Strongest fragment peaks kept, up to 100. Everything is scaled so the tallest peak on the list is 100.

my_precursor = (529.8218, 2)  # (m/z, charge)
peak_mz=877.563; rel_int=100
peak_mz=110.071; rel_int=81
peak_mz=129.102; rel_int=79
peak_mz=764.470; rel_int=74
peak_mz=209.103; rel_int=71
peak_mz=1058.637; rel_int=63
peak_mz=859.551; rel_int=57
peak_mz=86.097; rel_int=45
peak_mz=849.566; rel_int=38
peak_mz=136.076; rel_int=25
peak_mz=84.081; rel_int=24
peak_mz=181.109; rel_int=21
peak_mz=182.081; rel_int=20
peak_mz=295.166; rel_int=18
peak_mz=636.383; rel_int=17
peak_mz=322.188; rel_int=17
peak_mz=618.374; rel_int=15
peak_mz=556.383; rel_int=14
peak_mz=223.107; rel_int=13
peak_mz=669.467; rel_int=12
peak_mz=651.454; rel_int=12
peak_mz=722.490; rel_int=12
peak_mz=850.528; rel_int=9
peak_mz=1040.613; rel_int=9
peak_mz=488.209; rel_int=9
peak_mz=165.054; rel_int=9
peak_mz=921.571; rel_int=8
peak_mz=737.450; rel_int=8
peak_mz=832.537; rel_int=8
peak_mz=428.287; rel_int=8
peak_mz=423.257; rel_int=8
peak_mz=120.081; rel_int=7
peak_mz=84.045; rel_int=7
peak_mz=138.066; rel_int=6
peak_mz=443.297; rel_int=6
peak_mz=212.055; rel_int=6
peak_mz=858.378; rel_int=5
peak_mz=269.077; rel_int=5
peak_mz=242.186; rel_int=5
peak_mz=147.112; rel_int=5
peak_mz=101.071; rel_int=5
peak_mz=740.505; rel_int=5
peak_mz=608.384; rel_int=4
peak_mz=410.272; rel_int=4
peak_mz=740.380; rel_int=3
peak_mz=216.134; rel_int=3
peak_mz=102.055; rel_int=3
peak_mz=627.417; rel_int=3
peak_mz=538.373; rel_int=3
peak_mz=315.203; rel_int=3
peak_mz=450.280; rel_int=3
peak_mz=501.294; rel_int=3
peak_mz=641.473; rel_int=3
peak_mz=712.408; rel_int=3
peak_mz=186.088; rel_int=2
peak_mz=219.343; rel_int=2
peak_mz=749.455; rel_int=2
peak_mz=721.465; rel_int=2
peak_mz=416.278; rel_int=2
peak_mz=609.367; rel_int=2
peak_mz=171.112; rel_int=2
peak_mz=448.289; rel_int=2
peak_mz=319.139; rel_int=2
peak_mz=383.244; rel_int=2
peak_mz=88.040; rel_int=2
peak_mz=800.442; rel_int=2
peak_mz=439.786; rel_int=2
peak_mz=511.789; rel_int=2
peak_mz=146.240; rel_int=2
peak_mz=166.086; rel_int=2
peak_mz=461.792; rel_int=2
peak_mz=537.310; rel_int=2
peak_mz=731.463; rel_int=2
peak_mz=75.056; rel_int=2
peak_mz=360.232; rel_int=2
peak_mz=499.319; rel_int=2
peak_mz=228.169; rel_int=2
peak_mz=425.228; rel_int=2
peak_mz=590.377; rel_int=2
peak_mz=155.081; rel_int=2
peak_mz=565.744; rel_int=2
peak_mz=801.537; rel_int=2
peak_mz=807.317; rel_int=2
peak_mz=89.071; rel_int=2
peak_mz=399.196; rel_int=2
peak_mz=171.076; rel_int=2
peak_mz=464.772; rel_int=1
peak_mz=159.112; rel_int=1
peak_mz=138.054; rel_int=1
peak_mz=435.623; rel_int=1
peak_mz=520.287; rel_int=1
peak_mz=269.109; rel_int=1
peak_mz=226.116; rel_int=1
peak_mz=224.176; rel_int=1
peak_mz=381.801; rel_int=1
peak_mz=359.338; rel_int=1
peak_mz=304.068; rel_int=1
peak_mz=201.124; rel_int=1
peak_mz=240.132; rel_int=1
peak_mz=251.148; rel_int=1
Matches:
1. HAIKSVKIY	confident
Formula: C50H83N13O12; Precursor mass error: +0.6 ppm; Bond coverage: 8 of 8; Protein's organism: Homo sapiens
Peak labels:
y1	182.081
y2	295.166
y3	423.257
y5	609.367
y6	737.450
y7	850.528
y8	921.571
b2	209.103
b3	322.188
b4	450.280
b5	537.310
b6	636.383
b7	764.470
b8	877.563
y6-H2O^2+	360.232
y7-H2O	832.537
b5-NH3	520.287
b6-H2O	618.374
b8-H2O	859.551
a2	181.109
a6	608.384
a8	849.566
precursor	1058.637
int KS	216.134
int VK	228.169
int IK	242.186
int KSV	315.203
int IKSV	428.287
int KSVK	443.297
imm K-NH3	84.081
imm L/I	86.097
imm H	110.071
imm Y	136.076

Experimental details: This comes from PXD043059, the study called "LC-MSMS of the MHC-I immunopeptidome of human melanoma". The sample was taken from Homo sapiens. The sample: extract: MHC class I immunoprecipitated peptides. Take into account that no protease digestion was applied to these peptides. The instrument in this experiment was orbitrap.